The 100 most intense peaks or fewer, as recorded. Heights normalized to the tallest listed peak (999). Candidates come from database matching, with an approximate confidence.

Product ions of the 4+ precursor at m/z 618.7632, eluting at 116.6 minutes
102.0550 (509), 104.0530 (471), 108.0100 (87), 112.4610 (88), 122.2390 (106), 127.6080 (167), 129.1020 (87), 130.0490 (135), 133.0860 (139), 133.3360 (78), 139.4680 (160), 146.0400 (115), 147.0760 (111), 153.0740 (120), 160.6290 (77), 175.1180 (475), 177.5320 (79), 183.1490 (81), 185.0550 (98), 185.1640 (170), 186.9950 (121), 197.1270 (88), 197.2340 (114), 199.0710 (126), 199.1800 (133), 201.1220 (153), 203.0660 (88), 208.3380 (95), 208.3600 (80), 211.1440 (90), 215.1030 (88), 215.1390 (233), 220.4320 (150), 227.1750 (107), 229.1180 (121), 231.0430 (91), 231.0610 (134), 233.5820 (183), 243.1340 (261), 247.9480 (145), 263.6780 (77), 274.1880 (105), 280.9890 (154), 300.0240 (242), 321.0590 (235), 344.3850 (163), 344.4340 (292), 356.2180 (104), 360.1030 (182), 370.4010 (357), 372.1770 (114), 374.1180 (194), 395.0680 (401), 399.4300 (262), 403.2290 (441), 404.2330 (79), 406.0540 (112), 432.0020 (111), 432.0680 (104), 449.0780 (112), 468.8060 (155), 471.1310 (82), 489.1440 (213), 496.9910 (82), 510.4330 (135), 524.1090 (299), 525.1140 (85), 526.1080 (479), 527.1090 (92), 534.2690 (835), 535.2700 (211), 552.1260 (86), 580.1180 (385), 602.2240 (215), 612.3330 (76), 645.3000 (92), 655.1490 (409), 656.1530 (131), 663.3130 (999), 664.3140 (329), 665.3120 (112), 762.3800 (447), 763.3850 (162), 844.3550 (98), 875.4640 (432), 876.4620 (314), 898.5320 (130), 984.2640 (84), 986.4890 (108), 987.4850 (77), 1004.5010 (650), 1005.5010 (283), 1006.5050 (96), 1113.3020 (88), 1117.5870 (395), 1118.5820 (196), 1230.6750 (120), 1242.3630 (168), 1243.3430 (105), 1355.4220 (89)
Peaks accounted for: 175.1180: y1 +R | 274.1880: y2 +V | 403.2290: y3 +E | 534.2690: y4 +M | 663.3130: y5 +E | 762.3800: y6 +V | 875.4640: y7 +L | 1004.5010: y8 +E | 1117.5870: y9 +L | 1230.6750: y10 +L | 524.1090: b2 +C(+305.07)D | 655.1490: b3 +M | 984.2640: b6 +VDD | 1113.3020: b7 +E | 1242.3630: b8 +E | 1355.4220: b9 +L | 645.3000: y5-H2O | 986.4890: y8-H2O | 356.2180: internal ELL | 360.1030: internal DDE | 372.1770: internal EEL | 374.1180: internal DEE | 489.1440: internal DDEE | 102.0550: imm. E | 104.0530: imm. M | 404.2330: y3 isotope | 525.1140: b2 isotope | 535.2700: y4 isotope | 656.1530: b3 isotope | 664.3140: y5 isotope | 665.3120: y5 2nd isotope | 763.3850: y6 isotope | 876.4620: y7 isotope | 987.4850: y8-H2O isotope | 1005.5010: y8 isotope | 1006.5050: y8 2nd isotope | 1118.5820: y9 isotope
ID: C(+305.07)DMVDDEELLELVEMEVR
Confidence: very likely, 90%
Molecular formula: C99H162N24O41S4
Precursor mass error: +1.0 ppm
Explained intensity: 52%
Bonds covered: 14 of 17
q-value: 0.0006
Source protein: Elongation factor Tu (tufA, P0A6N3)
Protein positions: 138-155

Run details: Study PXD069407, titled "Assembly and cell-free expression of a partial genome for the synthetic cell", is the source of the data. Recorded for this sample: material: cell-free expression reaction (PURE system); time: 16 h at 37 °C; extract: tryptic digest. Enzyme: trypsin. The instrument was Q Exactive.